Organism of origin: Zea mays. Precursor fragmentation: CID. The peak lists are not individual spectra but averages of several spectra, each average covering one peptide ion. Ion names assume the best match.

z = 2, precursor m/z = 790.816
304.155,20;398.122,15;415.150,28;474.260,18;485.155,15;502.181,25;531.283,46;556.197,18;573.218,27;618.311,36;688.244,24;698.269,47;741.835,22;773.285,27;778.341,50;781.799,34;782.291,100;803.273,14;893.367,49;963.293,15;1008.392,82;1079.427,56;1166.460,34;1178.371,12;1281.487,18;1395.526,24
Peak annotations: y2+ at 304.155, y4+ at 474.260, y5+ at 531.283, y6+ at 618.311, y7+ at 778.341, y8+ at 893.367, y9+ at 1008.392, y10+ at 1079.427, y11+ at 1166.460, y12+ at 1281.487, y13+ at 1395.526, y13++ at 698.269, b4+ at 415.150, b5+ at 502.181, b6+ at 573.218, b7+ at 688.244, b8+ at 803.273, b9+ at 963.293, b4-NH3+ at 398.122, b5-NH3+ at 485.155, b6-NH3+ at 556.197, precursor-H2O++ at 781.799, precursor-NH3++ at 782.291
Suggested sequence: GQNDSADDC[Carbamidomethyl]SGAVER
Probability: 99%
Elemental formula: C58H93N21O29S
Monoisotopic mass: 1579.6169 Da
Explained intensity: 93%
Backbone bonds with an ion: 11 of 14
Residues the ladder does not order: G1-Q2, A12-V13, E14-R15